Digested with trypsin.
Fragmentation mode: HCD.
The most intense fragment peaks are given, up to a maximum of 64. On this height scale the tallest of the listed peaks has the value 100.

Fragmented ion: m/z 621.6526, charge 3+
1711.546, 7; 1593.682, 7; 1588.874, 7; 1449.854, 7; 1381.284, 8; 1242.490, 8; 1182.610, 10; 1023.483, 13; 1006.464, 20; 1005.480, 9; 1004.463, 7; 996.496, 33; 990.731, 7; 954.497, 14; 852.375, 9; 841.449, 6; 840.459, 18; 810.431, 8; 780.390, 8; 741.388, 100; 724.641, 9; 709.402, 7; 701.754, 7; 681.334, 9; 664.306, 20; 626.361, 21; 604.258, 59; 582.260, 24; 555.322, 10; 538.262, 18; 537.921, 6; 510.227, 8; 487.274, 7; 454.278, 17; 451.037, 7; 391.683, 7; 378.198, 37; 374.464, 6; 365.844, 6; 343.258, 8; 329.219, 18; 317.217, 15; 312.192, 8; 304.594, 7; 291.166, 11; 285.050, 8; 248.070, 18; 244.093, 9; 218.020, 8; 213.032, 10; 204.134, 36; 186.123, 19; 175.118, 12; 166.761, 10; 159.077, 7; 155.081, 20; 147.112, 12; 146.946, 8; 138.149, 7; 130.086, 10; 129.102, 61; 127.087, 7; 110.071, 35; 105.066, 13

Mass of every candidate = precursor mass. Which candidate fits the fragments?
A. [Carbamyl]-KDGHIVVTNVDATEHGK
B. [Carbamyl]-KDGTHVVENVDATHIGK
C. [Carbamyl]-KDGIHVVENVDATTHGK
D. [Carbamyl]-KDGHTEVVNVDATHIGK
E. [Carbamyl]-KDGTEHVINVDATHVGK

Option B.

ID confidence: confident
Labelled peaks: 110.071 is immonium H; 129.102 is y1-H2O; 130.086 is y1-NH3; 147.112 is y1; 159.077 is internal-GT; 186.123 is y2-H2O; 204.134 is y2; 244.093 is internal-EN; 317.217 is y3; 454.278 is y4; 555.322 is y5; 582.260 is b5; 626.361 is y6; 664.306 is b6-NH3; 681.334 is b6; 741.388 is y7; 840.459 is y8; 954.497 is y9; 1005.480 is b9-H2O; 1006.464 is b9-NH3; 1023.483 is b9; 1182.610 is y11